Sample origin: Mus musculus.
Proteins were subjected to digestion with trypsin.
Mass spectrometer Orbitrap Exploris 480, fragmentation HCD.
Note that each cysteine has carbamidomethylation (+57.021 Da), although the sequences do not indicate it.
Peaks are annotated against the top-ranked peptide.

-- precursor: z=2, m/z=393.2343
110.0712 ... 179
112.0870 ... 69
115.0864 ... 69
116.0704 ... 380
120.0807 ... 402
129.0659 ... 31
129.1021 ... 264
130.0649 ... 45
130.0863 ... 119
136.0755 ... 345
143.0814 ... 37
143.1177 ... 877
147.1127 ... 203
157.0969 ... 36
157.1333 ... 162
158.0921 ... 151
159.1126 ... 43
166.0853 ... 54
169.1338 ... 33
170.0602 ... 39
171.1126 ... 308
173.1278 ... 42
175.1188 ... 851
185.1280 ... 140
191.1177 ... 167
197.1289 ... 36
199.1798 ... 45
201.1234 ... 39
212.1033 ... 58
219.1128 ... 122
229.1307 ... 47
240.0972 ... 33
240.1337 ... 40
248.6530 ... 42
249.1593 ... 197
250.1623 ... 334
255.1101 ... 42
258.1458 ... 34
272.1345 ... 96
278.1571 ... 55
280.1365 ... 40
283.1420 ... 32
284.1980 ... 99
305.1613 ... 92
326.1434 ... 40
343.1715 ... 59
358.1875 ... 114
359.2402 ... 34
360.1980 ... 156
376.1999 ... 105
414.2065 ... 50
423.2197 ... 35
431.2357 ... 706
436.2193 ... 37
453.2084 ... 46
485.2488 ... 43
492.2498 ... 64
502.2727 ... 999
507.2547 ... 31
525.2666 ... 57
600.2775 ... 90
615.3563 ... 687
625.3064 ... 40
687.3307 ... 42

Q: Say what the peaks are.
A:
* 175.1188 = y_1 +R
* 360.1980 = y_3 +AN
* 431.2357 = y_4 +A
* 502.2727 = y_5 +A
* 615.3563 = y_6 +L
* 171.1126 = b_2 +GI
* 284.1980 = b_3 +L
* 158.0921 = y_1-NH3
* 272.1345 = y_2-NH3
* 343.1715 = y_3-NH3
* 414.2065 = y_4-NH3
* 485.2488 = y_5-NH3
* 143.1177 = a_2
* 115.0864 = internal-AA-CO
* 143.0814 = internal-AA
* 157.1333 = internal-LA-CO
* 185.1280 = internal-LA
* 112.0870 = R-NH3 immonium

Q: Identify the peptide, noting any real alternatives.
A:
* GILAAANR	confident

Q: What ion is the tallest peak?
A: The signal at m/z 502.2727 corresponds to y_5, namely the last 5 residues (AAANR), charge 1+.

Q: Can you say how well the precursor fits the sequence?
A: The error is -1.9 ppm relative to the theoretical m/z of 393.2350.

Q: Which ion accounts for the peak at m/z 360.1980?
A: Peak at m/z 360.1980, assigned y_3: the last 3 residues (ANR), charge 1+.